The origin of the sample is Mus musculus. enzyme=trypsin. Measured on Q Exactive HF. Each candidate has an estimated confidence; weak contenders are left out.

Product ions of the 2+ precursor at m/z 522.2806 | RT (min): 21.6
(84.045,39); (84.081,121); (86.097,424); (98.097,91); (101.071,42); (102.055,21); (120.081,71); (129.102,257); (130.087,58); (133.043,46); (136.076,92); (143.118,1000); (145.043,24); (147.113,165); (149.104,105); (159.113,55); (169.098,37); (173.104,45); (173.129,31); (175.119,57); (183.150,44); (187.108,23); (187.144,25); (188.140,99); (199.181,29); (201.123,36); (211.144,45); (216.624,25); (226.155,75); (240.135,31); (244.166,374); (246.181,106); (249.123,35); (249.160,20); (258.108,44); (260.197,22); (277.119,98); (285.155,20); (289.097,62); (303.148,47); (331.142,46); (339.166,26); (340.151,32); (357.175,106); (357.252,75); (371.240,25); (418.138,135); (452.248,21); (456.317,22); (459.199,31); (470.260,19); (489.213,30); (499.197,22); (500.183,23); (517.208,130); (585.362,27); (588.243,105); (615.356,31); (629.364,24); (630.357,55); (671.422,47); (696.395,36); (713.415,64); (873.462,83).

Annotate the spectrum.
147.113 = y1 +K; 244.166 = y2 +P; 357.252 = y3 +L; 456.317 = y4 +V; 585.362 = y5 +E; 713.415 = y6 +Q; 873.462 = y7 +C[+57.0215]; 331.142 = b2 +[+57.0215]-IC[+57.0215]; 459.199 = b3 +Q; 588.243 = b4 +E; 129.102 = y1-H2O; 130.087 = y1-NH3; 226.155 = y2-H2O; 696.395 = y6-NH3; 143.118 = a1; 303.148 = a2; 183.150 = int(LP-CO); 211.144 = int(LP); 258.108 = int(QE); 289.097 = int(C[+57.0215]Q); 339.166 = int(QEV-H2O); 357.175 = int(QEV); 418.138 = int(C[+57.0215]QE); 470.260 = int(QEVL); 517.208 = int(C[+57.0215]QEV); 84.045 = imm(E-H2O); 84.081 = imm(K-NH3); 86.097 = imm(L/I); 101.071 = imm(Q); 102.055 = imm(E); 133.043 = imm(C(cam))

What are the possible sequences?
[+57.0215]-IC[+57.0215]QEVLPK, fairly high

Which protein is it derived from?
Protein NipSnap homolog 2 (Nipsnap2, O55126), residues 87 to 94.

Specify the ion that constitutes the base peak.
The peak at m/z 143.118 belongs to a1, i.e. the first residue (I), charge 1+, minus CO.

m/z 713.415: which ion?
The annotation at m/z 713.415 is y6, which stands for the last 6 residues (QEVLPK), charge 1+.